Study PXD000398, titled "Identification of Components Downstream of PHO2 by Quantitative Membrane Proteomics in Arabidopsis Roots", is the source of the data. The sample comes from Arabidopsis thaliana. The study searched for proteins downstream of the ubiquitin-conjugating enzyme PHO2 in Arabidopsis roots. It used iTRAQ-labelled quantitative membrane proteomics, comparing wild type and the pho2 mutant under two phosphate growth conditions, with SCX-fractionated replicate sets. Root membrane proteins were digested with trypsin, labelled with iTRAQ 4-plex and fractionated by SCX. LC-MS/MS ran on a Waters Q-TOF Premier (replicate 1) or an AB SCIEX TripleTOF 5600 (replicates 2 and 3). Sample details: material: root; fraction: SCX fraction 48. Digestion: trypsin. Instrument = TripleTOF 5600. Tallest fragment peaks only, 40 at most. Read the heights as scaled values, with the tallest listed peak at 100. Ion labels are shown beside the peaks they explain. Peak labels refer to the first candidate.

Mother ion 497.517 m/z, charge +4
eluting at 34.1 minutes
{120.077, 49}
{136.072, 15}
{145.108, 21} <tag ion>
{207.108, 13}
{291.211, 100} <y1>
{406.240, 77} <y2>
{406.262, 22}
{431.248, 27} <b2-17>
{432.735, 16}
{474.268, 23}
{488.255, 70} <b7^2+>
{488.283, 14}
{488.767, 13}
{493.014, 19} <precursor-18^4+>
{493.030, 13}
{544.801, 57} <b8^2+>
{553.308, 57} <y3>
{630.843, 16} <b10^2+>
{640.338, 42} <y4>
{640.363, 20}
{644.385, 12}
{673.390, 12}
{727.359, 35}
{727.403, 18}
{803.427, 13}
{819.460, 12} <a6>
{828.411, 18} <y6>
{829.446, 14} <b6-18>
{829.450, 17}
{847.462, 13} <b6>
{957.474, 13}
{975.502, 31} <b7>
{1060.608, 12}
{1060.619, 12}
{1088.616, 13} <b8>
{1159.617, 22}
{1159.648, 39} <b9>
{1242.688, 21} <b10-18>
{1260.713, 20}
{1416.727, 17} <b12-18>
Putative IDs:
1) (itraq4)-FRPNSTQLATSSFDK(itraq4) (firm, 99%)
Explained intensity: 64%
Precursor neutral mass: 1986.039 Da
Stretches of unproven order: F1-T6